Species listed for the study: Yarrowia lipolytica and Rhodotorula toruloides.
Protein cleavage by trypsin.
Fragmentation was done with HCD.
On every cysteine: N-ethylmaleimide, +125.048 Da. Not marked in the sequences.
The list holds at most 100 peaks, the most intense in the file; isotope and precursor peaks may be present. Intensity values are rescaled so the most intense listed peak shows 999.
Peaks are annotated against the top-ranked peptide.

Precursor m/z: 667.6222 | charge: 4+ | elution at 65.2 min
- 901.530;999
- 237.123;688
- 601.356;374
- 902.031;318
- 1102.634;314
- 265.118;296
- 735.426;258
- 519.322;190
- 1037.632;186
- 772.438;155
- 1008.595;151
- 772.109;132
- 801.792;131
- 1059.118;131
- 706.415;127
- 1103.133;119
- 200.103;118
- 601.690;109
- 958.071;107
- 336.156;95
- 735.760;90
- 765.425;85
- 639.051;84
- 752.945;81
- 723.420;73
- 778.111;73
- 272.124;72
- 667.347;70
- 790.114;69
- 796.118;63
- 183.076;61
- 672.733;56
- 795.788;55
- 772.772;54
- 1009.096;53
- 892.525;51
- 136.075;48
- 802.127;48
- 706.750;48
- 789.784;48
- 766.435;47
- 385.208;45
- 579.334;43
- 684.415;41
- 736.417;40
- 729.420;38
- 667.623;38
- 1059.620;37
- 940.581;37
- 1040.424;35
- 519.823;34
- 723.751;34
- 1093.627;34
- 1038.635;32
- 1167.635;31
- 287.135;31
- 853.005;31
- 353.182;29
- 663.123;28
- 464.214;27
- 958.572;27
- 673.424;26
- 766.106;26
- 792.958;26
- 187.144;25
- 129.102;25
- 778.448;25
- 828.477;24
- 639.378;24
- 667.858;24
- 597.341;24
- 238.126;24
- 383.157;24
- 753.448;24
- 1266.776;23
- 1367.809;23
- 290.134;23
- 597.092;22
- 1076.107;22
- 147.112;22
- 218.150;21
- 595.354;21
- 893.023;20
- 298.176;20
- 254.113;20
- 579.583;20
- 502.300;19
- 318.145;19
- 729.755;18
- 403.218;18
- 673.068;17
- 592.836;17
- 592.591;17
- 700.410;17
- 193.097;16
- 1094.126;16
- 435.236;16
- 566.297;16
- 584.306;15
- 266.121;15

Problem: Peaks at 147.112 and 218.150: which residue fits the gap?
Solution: The interval measures 71.038 and matches alanine (A), residue mass 71.037.

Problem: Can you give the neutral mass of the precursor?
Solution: 2666.460 Da; that is (m/z − 1.00728) times 4.

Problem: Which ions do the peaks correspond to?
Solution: y18^2+ (901.530); a2 (237.123); y18^3+ (601.356); y18^2+ 13C (902.031); y22^2+ (1102.634); b2 (265.118); y22^3+ (735.426); y11^2+ (519.322); y11 (1037.632); y20^2+ (1008.595); y24^3+ (801.792); y21^2+ (1059.118); y21^3+ (706.415); y22^2+ 13C (1103.133); int AQ (200.103); y18^3+ 13C (601.690); y19^2+ (958.071); b3 (336.156); y22^3+ 13C (735.760); y19^3+ (639.051); y15^2+ (752.945); y23^3+ (778.111); int STT-H2O (272.124); y20^3+ (672.733); y20^2+ 13C (1009.096); y18-H2O^2+ (892.525); imm Y (136.075); y24^3+ 13C (802.127); y21^3+ 13C (706.750); y14^2+ (684.415); prec^4+ (667.623); y21^2+ 13C (1059.620); y10 (940.581); y11^2+ 13C (519.823); y22-H2O^2+ (1093.627); y11 13C (1038.635); int AQS (287.135); y17^2+ (853.005); prec-H2O^4+ (663.123); b4 (464.214); y19^2+ 13C (958.572); y7 (673.424); y1-H2O (129.102); y23^3+ 13C (778.448); a2 13C (238.126); y15^2+ 13C (753.448); y13 (1266.776); int STT (290.134); y1 (147.112); y2 (218.150); y18-H2O^2+ 13C (893.023); int IPS (298.176); y15^3+ (502.300); b3-H2O (318.145); int STTI (403.218); y20^3+ 13C (673.068); y22-H2O^2+ 13C (1094.126); int PSLH (435.236); b2 13C (266.121)

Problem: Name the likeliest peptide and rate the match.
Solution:
1) TYAQSTTIPSLHTTKPPGISALALAK, 99%

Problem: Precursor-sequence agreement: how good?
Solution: Expected m/z 667.6234; deviation -1.7 ppm.

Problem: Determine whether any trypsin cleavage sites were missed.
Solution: No missed cleavages.

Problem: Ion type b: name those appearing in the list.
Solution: b2, b3 and b4.

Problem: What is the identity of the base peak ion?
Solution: The annotation at m/z 901.530 is y18^2+, which stands for the last 18 residues (PSLHTTKPPGISALALAK), charge 2+.